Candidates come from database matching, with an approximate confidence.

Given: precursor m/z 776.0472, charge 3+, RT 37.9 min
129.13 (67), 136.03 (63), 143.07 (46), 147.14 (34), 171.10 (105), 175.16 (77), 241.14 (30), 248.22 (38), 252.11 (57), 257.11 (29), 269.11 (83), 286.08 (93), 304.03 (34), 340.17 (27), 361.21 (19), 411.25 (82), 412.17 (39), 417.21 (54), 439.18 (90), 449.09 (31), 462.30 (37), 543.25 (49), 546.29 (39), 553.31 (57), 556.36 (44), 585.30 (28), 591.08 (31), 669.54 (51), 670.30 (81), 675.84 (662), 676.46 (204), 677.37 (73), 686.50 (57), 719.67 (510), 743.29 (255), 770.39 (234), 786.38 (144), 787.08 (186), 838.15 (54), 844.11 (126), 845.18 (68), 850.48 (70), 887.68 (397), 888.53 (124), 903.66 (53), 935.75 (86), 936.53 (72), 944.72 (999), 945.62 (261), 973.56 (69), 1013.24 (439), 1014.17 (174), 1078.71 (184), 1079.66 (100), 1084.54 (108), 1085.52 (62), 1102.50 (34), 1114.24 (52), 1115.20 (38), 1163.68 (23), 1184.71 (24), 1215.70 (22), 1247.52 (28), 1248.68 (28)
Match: VAMHNSDLSRLEQLGEENQR (very strong)
Calculated mass: 2325.1132 Da | Mass error: +2.8 ppm | Organism: Mus musculus | Measured neutral mass: 2325.120 Da | Stretches of unproven order: L8-S9, Q13-E16, N18-Q19
Ions assigned: 175.16 = y1; 417.21 = y3; 546.29 = y4; 973.56 = y8; 1102.50 = y9; 1215.70 = y10; 686.50 = y11++; 786.38 = y13++; 844.11 = y14++; 887.68 = y15++; 944.72 = y16++; 1013.24 = y17++; 675.84 = y17+++; 1078.71 = y18++; 719.67 = y18+++; 1114.24 = y19++; 743.29 = y19+++; 171.10 = b2; 439.18 = b4; 553.31 = b5; 556.36 = b10++; 286.08 = y2-NH3; 1084.54 = y9-H2O; 850.48 = b8-H2O; 143.07 = a2; 411.25 = a4; 935.75 = y16-H2O++ or y16-NH3++; 770.39 = p-H2O+++

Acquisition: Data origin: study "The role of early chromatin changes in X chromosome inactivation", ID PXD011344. This one is from Mus musculus. The study examines the order of chromatin and transcription changes during X chromosome loss of activity, induced by doxycycline-driven Xist expression in female mouse embryonic stem cells. To find HDAC3 interaction partners, anti-FLAG immunoprecipitations from endogenously 3xFLAG-tagged HDAC3 cells were compared with untagged parental cells by label-free mass spectrometry, in five replicates each. The sample: strain: TX1072 female embryonic stem cell line or derived clone; material: embryonic stem cell nuclear extract; extract: anti-FLAG immunoprecipitation, on-bead digest. The proteins had been digested by trypsin. These are HCD spectra acquired on Orbitrap Fusion. Fragments were measured at unit resolution, so match them within 0.5 m/z.